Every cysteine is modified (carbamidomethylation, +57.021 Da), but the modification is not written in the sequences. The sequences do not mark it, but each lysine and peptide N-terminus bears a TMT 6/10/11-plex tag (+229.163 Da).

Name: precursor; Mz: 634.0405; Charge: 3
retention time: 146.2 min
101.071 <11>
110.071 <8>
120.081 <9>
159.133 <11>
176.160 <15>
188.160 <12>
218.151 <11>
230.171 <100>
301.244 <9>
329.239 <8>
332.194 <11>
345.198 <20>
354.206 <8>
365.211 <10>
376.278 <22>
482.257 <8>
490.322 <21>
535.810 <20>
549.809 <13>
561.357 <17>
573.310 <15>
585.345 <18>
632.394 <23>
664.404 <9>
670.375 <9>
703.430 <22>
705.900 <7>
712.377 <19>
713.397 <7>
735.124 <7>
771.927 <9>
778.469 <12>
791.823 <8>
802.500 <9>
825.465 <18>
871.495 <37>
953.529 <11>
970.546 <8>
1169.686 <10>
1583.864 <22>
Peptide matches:
* DLDRIAGQVAAANK 99%
Modified residues: only the fixed ones
Molecular formula: C76[13C]8H144N22[15N]2O25
Calculated monoisotopic mass: 1899.0944 Da
Precursor error: +2.8 ppm
Share of listed intensity explained: 58%
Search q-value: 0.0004
Protein: Small ribosomal subunit protein eS19 (Rps19, Q9CZX8)
Residues: 130-143
Organism: Mus musculus
Measured neutral mass: 1899.100 Da
Residues the ladder does not order: L2-D3, I5-G7
Peak labels:
mz,ion
376.278,y1
490.322,y2
561.357,y3
632.394,y4
703.430,y5
802.500,y6
664.404,y11++
345.198,b1
573.310,b3
365.211,b4++
970.546,b7
549.809,b8++
670.375,b11++
705.900,b12++
712.377,b4-NH3
825.465,b5-NH3
953.529,b7-NH3
101.071,Q immonium
230.171,cleaved tag

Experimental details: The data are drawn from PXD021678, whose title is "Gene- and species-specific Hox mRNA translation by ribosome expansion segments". Taxon: Mus musculus. The enzyme used for digestion was trypsin. Mass spectrometer: LTQ Orbitrap Elite. Fragmentation method: HCD.